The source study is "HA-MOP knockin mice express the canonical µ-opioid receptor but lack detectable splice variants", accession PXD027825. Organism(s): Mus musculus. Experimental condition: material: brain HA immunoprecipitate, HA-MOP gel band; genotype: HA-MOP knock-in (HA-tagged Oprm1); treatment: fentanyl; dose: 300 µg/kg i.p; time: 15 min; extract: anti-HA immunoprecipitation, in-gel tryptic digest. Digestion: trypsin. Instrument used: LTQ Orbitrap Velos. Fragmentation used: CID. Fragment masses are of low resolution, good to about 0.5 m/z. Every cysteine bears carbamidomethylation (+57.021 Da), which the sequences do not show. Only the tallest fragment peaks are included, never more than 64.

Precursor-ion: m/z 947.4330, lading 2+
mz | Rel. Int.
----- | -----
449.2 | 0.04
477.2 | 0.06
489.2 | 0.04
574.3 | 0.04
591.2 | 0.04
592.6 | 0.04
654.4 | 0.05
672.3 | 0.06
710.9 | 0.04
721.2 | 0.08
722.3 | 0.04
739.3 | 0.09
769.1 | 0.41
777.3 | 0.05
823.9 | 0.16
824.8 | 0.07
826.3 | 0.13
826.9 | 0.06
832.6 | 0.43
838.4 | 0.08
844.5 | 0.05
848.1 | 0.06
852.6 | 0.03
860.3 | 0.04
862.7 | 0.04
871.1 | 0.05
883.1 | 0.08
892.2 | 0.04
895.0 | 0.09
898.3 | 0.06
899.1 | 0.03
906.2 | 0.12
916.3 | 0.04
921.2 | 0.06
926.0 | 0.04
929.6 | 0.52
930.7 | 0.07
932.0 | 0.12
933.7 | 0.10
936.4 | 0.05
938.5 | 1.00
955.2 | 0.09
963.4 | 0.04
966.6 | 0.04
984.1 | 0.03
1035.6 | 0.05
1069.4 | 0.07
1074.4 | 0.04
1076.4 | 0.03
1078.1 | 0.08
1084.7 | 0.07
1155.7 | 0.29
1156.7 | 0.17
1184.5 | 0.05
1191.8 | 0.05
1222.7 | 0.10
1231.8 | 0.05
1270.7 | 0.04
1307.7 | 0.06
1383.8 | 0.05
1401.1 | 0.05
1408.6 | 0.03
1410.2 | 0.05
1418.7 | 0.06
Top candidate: ELDHEDSHLNLDETAR
Certainty: 99%
Modifications: none | Precursor mass error: +0.7 ppm | Intensity explained: 40% | Bonds covered: 8 of 15 | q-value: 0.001 | Protein match: Bromodomain-containing protein 9 (Brd9, Q3UQU0) | Residues: 513-528 | Taxon: Mus musculus | Neutral mass: 1892.851 Da
Matched peaks: b4-H2O (477.2), y5-NH3 (574.3), y5 (591.2), b6-H2O (721.2), b6-H2O isotope (722.3), b6 (739.3), y13++ (769.1), b7 (826.3), prec-H2O++ (938.5), b8 (963.4), b9 (1076.4), y10 (1155.7), y10 isotope (1156.7), y11 (1270.7), b12 (1418.7)